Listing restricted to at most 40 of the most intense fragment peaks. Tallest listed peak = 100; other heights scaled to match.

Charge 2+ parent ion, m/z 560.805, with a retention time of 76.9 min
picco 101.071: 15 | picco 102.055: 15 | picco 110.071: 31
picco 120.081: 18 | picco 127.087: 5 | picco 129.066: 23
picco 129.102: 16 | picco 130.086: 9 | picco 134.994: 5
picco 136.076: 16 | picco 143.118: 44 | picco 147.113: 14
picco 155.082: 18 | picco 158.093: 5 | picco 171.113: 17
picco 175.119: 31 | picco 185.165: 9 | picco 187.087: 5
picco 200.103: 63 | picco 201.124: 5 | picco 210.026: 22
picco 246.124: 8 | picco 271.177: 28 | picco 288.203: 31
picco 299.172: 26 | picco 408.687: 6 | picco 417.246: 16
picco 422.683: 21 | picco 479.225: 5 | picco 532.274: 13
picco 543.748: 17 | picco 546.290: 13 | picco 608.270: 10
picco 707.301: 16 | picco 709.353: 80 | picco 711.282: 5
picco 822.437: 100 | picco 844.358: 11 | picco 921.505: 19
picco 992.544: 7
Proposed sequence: GAAVIYEEIR
Probability: 99%
Other possibilities: nothing close
Elemental formula: C50H81N13O16; Observed mass: 1119.595 Da; Order not fixed by the main ion series: G1-A2
Assigned peaks: 101.071 [a2]; 102.055 [immonium E]; 129.066 [b2]; 136.076 [immonium Y]; 143.118 [internal-AV-CO]; 158.093 [y1-NH3]; 171.113 [internal-AV]; 175.119 [y1]; 200.103 [b3]; 271.177 [y2-NH3]; 288.203 [y2]; 299.172 [b4]; 417.246 [y3]; 546.290 [y4]; 709.353 [y5]; 822.437 [y6]; 921.505 [y7]; 992.544 [y8]

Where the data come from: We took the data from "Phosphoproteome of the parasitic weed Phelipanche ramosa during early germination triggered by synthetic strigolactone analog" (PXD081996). Recorded for this sample: organism: Phelipanche ramosa; material: seeds. Digestion of the proteins employed trypsin. Spectra from Orbitrap Exploris 240, fragmentation method HCD.